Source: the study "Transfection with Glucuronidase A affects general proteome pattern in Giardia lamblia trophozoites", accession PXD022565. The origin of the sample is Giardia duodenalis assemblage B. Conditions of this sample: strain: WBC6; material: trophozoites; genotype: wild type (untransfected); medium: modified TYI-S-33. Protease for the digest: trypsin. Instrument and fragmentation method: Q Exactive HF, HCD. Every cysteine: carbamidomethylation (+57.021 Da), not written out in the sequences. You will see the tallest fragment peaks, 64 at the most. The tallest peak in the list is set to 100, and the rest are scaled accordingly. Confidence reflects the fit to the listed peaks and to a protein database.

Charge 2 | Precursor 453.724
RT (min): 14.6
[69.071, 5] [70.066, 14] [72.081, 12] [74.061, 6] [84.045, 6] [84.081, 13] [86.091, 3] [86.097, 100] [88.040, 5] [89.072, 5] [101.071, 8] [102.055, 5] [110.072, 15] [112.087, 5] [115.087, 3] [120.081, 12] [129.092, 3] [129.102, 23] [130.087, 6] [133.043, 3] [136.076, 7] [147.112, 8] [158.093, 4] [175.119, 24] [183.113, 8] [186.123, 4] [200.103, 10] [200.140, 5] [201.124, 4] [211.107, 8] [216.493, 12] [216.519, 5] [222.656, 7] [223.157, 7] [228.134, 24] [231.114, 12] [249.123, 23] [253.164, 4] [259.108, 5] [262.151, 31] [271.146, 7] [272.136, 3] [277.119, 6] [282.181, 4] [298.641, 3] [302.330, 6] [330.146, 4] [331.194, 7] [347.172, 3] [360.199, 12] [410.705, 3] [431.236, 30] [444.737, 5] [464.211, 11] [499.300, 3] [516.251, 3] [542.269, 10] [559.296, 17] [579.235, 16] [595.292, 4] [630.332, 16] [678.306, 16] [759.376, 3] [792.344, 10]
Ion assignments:
84.045  immonium E-H2O
101.071  immonium Q
102.055  a1
112.087  immonium R-NH3
120.081  immonium F
158.093  y1-NH3
175.119  y1
249.123  a2
259.108  b2-H2O
272.136  y2-NH3
277.119  b2
330.146  b3-H2O
347.172  internal FAQ
360.199  y3
431.236  y4
542.269  y5-NH3
559.296  y5
630.332  y6
Hits:
* EFAQAANR [99%]
Mods: none
Elemental formula: C38H59N13O13
Bonds covered: 5 of 7
From protein: Gamma giardin (QR46_3560, A0A132NQX6)
Protein's organism: Giardia duodenalis
Measured neutral mass: 905.433 Da
Order not fixed by the main ion series: E1-F2, A6-N7